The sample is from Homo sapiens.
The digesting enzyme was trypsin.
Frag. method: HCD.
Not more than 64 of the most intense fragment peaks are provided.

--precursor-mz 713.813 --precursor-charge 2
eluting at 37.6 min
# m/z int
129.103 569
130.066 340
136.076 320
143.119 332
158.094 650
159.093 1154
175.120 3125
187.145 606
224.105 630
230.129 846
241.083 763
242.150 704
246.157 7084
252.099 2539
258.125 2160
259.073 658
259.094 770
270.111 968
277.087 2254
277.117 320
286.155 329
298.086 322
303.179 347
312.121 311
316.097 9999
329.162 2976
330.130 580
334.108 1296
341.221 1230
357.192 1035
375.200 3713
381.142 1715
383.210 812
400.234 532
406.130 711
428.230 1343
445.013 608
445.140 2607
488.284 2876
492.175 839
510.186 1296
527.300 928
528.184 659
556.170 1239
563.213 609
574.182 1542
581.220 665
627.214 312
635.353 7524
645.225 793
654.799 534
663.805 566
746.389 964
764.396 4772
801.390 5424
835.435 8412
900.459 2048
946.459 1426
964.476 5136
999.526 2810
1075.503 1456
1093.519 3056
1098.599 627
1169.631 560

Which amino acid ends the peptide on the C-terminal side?
Arginine (R).

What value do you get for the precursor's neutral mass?
The expression (m/z − 1.00728) × 2 evaluates to 1425.611 Da.

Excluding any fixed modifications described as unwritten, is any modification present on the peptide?
Yep: oxidation on M3.

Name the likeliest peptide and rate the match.
EGM[+15.9949]EEAEFLEAR 99%

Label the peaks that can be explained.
{"y1-NH3": 158.09, "y1": 175.12, "internal-EE-H2O": 241.08, "y2": 246.16, "internal-M[+15.9949]E-H2O": 259.07, "internal-EE": 259.09, "b3-CH4SO": 270.11, "internal-M[+15.9949]E": 277.09, "internal-EF": 277.12, "internal-EEA-H2O": 312.12, "b3-H2O": 316.10, "internal-EEA": 330.13, "b3": 334.11, "y3-H2O": 357.19, "y3": 375.20, "internal-M[+15.9949]EE": 406.13, "b4-H2O": 445.14, "y4": 488.28, "b5-H2O": 574.18, "y5": 635.35, "b6-H2O": 645.23, "y6-H2O": 746.39, "y6": 764.40, "y7": 835.44, "y8-H2O": 946.46, "y8": 964.48, "y9-H2O": 1075.50, "y9": 1093.52}

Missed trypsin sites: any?
No missed cleavages.

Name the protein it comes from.
Tubulin alpha chain-like 3 (TUBAL3, A6NHL2), residues 418 to 429.